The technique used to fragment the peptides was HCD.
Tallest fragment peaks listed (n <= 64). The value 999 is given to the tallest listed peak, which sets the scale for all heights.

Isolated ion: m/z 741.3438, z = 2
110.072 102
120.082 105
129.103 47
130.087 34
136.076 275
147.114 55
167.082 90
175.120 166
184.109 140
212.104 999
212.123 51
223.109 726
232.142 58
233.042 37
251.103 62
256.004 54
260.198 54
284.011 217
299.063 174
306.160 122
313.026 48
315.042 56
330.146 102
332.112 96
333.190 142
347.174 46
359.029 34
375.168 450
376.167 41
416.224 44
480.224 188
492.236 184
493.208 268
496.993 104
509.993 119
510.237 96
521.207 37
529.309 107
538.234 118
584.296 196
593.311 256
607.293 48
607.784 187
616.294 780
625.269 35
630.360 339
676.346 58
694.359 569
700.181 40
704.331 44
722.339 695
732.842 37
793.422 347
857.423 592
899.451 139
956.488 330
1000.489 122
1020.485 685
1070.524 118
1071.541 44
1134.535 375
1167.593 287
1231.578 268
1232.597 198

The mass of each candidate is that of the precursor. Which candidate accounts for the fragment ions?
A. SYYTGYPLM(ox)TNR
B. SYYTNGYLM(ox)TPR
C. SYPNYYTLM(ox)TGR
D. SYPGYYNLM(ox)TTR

Chosen: C (SYPNYYTLM(ox)TGR). Matched b and y ions by option: 4 for A, 4 for B, 13 for C and 5 for D.

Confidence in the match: 0.99
Fragment assignments: 212.10 internal PN, 616.29 y10++, 223.11 a2, 1020.49 y8, 857.42 y7, 694.36 y6, 375.17 internal YPN, 1134.54 y9, 793.42 y7-CH4SO, 630.36 y6-CH4SO, 956.49 y8-CH4SO, 1167.59 y10-CH4SO, 136.08 Imm-Y, 1231.58 y10, 593.31 y5, 584.30 y10-CH4SO++, 480.22 y4, 607.78 y10-NH3++, 175.12 y1, 333.19 y3, 184.11 internal PN-CO, 538.23 internal YPNY, 1070.52 y9-CH4SO, 529.31 y5-CH4SO, 330.15 b3-H2O, 251.10 b2, 676.35 y6-H2O, 232.14 y2, 607.29 y10-H2O++, 416.22 y4-CH4SO, 625.27 b5